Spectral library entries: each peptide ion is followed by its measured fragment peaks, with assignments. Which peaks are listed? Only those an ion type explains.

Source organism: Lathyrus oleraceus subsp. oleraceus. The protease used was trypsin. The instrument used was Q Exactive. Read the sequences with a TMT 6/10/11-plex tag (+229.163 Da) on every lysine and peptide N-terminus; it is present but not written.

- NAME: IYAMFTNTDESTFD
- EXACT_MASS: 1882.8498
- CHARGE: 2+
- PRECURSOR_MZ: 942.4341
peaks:
(120.081, 0.80) [imm(F)],
(136.075, 0.07) [imm(Y)],
(198.087, 0.06) [int(TN-H2O)],
(199.071, 0.10) [int(TD-H2O)],
(216.098, 0.15) [int(TN)],
(217.082, 0.12) [int(TD)],
(221.128, 0.27) [int(FT-CO)],
(230.170, 0.42) [cleaved tag],
(231.113, 0.06) [int(FT-H2O)],
(245.077, 0.07) [int(DE)],
(249.123, 0.06) [int(FT)],
(281.113, 0.11) [y(2)],
(315.259, 0.18) [a(1)],
(343.254, 0.38) [b(1)],
(478.323, 0.06) [a(2)],
(506.318, 0.43) [b(2)],
(549.360, 0.07) [a(3)],
(577.354, 0.88) [b(3)],
(680.401, 0.10) [a(4)],
(708.395, 1.00) [b(4)],
(827.468, 0.14) [a(5)],
(855.464, 0.50) [b(5)],
(938.504, 0.15) [b(6)-H2O],
(956.511, 0.24) [b(6)],
(1070.553, 0.15) [b(7)],
(1286.627, 0.04) [b(9)]
Conf.: 0.99

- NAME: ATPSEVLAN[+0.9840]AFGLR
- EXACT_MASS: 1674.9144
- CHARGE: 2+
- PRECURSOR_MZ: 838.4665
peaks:
(120.081, 0.07) [imm(F)],
(175.119, 0.21) [y(1)],
(230.170, 0.45) [cleaved tag],
(271.177, 0.05) [y(2)-NH3],
(273.212, 0.19) [a(1)],
(276.134, 0.07) [int(AFG)],
(296.124, 0.04) [int(PSE-H2O)],
(301.207, 0.36) [b(1)],
(314.134, 0.06) [int(PSE)],
(328.198, 0.10) [y(3)-NH3],
(374.260, 0.15) [a(2)],
(402.255, 0.23) [b(2)],
(413.203, 0.06) [int(PSEV)],
(475.267, 0.06) [y(4)-NH3],
(492.292, 0.05) [y(4)],
(546.303, 0.05) [y(5)-NH3],
(563.330, 1.00) [y(5)],
(589.310, 0.04) [y(11)(2+)],
(661.330, 0.05) [y(6)-NH3],
(678.356, 0.19) [y(6)],
(687.387, 0.07) [a(5)],
(715.382, 0.26) [b(5)],
(786.457, 0.05) [a(6)],
(814.451, 0.18) [b(6)],
(862.477, 0.04) [y(8)],
(927.533, 0.07) [b(7)],
(961.548, 0.04) [y(9)],
(1113.602, 0.06) [b(9)],
(1274.675, 0.13) [y(12)],
(1675.926, 0.10) [parent]
Conf.: 0.99

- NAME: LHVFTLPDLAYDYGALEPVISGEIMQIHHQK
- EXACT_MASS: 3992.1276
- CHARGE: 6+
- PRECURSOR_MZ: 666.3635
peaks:
(110.072, 0.10) [imm(H)],
(136.076, 0.86) [imm(Y)],
(169.134, 0.29) [int(PV-CO)],
(197.128, 0.27) [int(PV)],
(213.087, 0.35) [int(PD)],
(230.170, 0.14) [cleaved tag],
(243.134, 0.09) [int(LE)],
(251.103, 0.11) [int(YD-CO)],
(274.103, 0.10) [int(SGE)],
(279.097, 0.14) [int(YD)],
(292.129, 0.08) [int(YGA)],
(326.171, 0.20) [int(LPD)],
(336.119, 0.11) [int(DYG)],
(343.254, 0.10) [b(1)],
(376.275, 0.20) [y(1)],
(387.187, 0.09) [int(ISGE)],
(480.313, 0.37) [b(2)],
(504.334, 0.31) [y(2)],
(579.381, 0.36) [b(3)],
(641.393, 0.46) [y(3)],
(726.450, 0.27) [b(4)],
(778.451, 0.35) [y(4)],
(809.487, 1.00) [b(5)-H2O],
(827.497, 0.51) [b(5)],
(891.536, 0.11) [y(5)],
(922.571, 0.25) [b(6)-H2O],
(940.581, 0.34) [b(6)],
(1150.639, 0.15) [y(7)],
(1152.657, 0.51) [b(8)],
(1263.721, 0.08) [y(8)],
(1265.743, 0.17) [b(9)],
(1336.788, 0.12) [b(10)],
(1449.780, 0.12) [y(10)],
(1536.819, 0.27) [y(11)],
(1649.899, 0.14) [y(12)]
Conf.: 0.99